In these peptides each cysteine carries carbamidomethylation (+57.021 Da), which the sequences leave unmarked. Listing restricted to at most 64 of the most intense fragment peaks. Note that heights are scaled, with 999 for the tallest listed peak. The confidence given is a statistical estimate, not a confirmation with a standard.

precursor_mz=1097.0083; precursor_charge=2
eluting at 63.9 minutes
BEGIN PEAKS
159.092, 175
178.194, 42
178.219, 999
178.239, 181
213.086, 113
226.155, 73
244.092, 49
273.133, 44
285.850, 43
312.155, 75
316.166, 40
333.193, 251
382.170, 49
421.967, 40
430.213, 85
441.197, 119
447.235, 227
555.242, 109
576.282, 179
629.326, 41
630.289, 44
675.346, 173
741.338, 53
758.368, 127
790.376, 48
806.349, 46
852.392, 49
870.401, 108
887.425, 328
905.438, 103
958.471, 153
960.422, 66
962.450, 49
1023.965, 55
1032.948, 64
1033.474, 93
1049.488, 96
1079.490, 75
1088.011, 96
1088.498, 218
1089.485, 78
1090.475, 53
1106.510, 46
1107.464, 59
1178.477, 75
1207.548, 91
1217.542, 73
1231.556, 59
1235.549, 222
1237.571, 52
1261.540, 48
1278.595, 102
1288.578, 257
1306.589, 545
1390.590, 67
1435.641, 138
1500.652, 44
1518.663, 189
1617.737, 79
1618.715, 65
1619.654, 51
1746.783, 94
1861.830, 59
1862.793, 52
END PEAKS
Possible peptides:
1. KPGSGTTEFGSGEAPDVENWK 99%
Mods: none | Elemental formula: C95H141N25O35 | Calculated monoisotopic mass: 2192.0022 Da | Error: -0.1 ppm | Share of listed intensity explained: 68% | Bonds covered: 16 of 20 | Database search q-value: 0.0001 | Observed mass: 2192.002 Da | Stretches of unproven order: G3-T7
Interpreted peaks:
immonium W	159.092
PD internal	213.086
b2	226.155
EN internal	244.092
PDV internal	312.155
y2-NH3	316.166
y2	333.193
y3-NH3	430.213
PDVE internal	441.197
y3	447.235
PDVEN internal	555.242
y4	576.282
b7	629.326
y5	675.346
b8-NH3	741.338
b8	758.368
y6	790.376
y7-NH3	870.401
y7	887.425
b9	905.438
y8	958.471
b10	962.450
b20²⁺	1023.965
y20²⁺	1032.948
b11	1049.488
precursor-H2O²⁺	1088.011
precursor-NH3²⁺	1088.498
b12-NH3	1089.485
b12	1106.510
b13-H2O	1217.542
y11	1231.556
b13	1235.549
a14	1278.595
y12	1288.578
b14	1306.589
y13	1435.641
b16-H2O	1500.652
b16	1518.663
b17	1617.737
b18	1746.783

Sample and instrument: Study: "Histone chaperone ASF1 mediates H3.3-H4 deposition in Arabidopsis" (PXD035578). organism=Arabidopsis thaliana. Protease for the digest: trypsin. Precursor fragmentation: HCD.